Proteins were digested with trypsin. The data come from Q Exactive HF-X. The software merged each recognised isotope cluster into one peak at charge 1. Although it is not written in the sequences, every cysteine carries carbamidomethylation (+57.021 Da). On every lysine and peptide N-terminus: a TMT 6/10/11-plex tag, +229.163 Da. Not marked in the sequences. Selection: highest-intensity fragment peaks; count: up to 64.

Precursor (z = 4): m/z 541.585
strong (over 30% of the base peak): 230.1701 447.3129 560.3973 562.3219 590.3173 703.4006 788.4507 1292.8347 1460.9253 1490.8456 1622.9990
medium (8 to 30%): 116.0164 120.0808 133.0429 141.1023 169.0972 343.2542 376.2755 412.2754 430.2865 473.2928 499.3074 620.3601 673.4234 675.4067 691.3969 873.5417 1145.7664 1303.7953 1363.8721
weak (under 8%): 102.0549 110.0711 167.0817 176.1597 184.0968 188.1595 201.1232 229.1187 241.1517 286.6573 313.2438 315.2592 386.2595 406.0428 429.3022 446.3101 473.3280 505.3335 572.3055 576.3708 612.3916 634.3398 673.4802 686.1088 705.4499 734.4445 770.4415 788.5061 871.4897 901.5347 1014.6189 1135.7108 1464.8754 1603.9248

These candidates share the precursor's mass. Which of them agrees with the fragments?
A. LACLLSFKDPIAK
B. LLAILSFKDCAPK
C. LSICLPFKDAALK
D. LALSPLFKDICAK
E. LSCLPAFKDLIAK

Final answer: E, LSCLPAFKDLIAK.

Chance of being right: 0.99
Peak annotations: 120.0808 is F immonium | 133.0429 is C(cam) immonium | 141.1023 is PA-CO internal | 169.0972 is PA internal | 201.1232 is DL-CO internal | 229.1187 is DL internal | 230.1701 is intact tag | 315.2592 is a1 | 343.2542 is b1 | 376.2755 is y1 | 412.2754 is b2-H2O | 429.3022 is y2-H2O | 430.2865 is b2 | 447.3129 is y2 | 473.2928 is KD internal | 505.3335 is FK internal | 560.3973 is y3 | 562.3219 is a3 | 572.3055 is b3-H2O | 576.3708 is AFK internal | 590.3173 is b3 | 620.3601 is FKD internal | 673.4234 is PAFK internal | 673.4802 is y4 | 675.4067 is a4 | 691.3969 is AFKD internal | 703.4006 is b4 | 788.4507 is PAFKD internal | 788.5061 is y5 | 871.4897 is b6 | 901.5347 is PAFKDL internal | 1145.7664 is y6 | 1292.8347 is y7 | 1363.8721 is y8 | 1460.9253 is y9 | 1490.8456 is b9 | 1603.9248 is b10